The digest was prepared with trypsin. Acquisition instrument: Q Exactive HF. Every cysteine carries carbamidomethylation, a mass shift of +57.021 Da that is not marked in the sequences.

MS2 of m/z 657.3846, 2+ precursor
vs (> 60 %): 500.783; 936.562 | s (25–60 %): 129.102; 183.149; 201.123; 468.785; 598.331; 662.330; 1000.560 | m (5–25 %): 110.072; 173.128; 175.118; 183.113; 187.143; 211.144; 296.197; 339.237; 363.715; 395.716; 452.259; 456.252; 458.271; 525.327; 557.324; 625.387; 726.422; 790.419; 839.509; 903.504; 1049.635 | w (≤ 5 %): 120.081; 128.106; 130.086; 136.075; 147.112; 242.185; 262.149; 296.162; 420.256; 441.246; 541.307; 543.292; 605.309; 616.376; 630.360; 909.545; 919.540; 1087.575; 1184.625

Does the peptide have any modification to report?
Yes. Modification(s): oxidation on M8.

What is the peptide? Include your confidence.
- VTIPLKGM[+15.9949]PVSR | very strong, 99%

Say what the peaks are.
175.118 y1 | 262.149 y2 | 458.271 y4 | 605.309 y5 | 662.330 y6 | 790.419 y7 | 395.716 y7++ | 903.504 y8 | 452.259 y8++ | 1000.560 y9 | 500.783 y9++ | 557.324 y10++ | 201.123 b2 | 441.246 y4-NH3 | 541.307 y5-CH4SO | 598.331 y6-CH4SO | 726.422 y7-CH4SO | 363.715 y7-CH4SO++ | 839.509 y8-CH4SO | 420.256 y8-CH4SO++ | 936.562 y9-CH4SO | 468.785 y9-CH4SO++ | 525.327 y10-CH4SO++ | 183.113 b2-H2O | 296.197 b3-H2O | 173.128 a2 | 625.387 prec-CH4SO++ | 183.149 int. IP-CO | 211.144 int. IP | 242.185 int. LK | 339.237 int. PLK | 543.292 int. PLKGM[+15.9949]

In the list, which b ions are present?
b2.

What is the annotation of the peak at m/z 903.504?
m/z 903.504, ion y8, the last 8 residues (LKGMPVSR), charge 1+.

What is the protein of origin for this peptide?
Reelin (DPMN_131701, A0A9D4FR46), residues 1614 to 1625.